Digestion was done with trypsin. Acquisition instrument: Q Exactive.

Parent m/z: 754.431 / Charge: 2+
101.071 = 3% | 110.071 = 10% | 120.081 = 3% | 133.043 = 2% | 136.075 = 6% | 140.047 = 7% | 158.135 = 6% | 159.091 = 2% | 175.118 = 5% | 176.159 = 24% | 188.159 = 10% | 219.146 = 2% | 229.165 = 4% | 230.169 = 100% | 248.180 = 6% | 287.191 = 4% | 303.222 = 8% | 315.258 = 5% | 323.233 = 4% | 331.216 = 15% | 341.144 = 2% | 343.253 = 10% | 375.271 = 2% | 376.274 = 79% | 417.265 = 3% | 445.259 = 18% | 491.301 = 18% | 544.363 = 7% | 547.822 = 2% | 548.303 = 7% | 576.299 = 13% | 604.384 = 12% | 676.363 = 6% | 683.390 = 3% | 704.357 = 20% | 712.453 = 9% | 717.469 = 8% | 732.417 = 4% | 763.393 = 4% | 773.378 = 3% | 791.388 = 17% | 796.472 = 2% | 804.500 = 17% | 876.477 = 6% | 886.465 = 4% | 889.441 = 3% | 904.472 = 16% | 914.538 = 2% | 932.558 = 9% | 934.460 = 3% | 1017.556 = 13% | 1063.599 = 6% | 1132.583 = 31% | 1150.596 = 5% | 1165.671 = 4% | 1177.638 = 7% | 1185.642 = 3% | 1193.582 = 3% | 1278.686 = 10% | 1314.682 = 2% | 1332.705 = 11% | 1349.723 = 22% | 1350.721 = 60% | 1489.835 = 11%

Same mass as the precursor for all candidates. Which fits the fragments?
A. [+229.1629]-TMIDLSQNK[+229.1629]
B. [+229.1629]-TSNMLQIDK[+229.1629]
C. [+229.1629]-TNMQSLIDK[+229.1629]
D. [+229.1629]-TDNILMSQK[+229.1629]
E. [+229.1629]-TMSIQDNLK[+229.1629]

C fits best. The b and y ions that match come to 4 for A, 8 for B, 16 for C, 4 for D and 4 for E.

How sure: firm, 99%
Fragment matches: 101.071 (immonium Q); 230.169 (tag ion); 303.222 (a1); 331.216 (b1); 376.274 (y1); 417.265 (a2); 445.259 (b2); 491.301 (y2); 548.303 (a3); 576.299 (b3); 604.384 (y3); 676.363 (a4); 704.357 (b4); 717.469 (y4); 763.393 (a5); 773.378 (b5-H2O); 791.388 (b5); 804.500 (y5); 876.477 (a6); 886.465 (b6-H2O); 904.472 (b6); 932.558 (y6); 1017.556 (b7); 1063.599 (y7); 1132.583 (b8); 1177.638 (y8)